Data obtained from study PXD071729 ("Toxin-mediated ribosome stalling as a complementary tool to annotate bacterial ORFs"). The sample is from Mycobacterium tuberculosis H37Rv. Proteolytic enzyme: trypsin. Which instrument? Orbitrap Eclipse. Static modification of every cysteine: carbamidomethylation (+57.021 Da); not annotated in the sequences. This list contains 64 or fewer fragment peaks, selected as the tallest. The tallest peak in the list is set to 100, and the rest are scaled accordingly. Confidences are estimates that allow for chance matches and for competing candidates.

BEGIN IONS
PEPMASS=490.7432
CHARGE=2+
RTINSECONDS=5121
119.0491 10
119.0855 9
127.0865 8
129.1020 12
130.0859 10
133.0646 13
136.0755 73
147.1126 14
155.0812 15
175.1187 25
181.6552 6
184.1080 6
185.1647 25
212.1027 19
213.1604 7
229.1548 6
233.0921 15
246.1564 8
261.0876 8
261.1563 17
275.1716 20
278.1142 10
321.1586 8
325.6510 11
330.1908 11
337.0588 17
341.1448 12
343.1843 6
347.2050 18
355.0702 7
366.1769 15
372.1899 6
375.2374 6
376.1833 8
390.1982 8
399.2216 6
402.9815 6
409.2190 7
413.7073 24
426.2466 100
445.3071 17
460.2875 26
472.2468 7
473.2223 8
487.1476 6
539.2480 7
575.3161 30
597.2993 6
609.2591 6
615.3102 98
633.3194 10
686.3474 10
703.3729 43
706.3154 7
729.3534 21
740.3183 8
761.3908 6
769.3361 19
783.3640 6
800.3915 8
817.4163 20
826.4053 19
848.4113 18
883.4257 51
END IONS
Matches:
* PGPNPQDGAK (confidence 99%)
Modified residues: none; Chemical formula: C41H65N13O15; Mass error: -0.5 ppm; Share of listed intensity explained: 33%; Protein's organism: Mycobacterium tuberculosis; Measured neutral mass: 979.472 Da
Assignments:
ion	m/z
a2	127.0865
y1-18	129.1020
y1-17	130.0859
y1	147.1126
b2	155.0812
y3	275.1716
internal PQD	341.1448
b4	366.1769
y4-18	372.1899
y4	390.1982
y8^2+	413.7073
y6-18	597.2993
internal PNPQDG	609.2591
y6	615.3102
b7	706.3154
y7	729.3534
y8	826.4053
y9	883.4257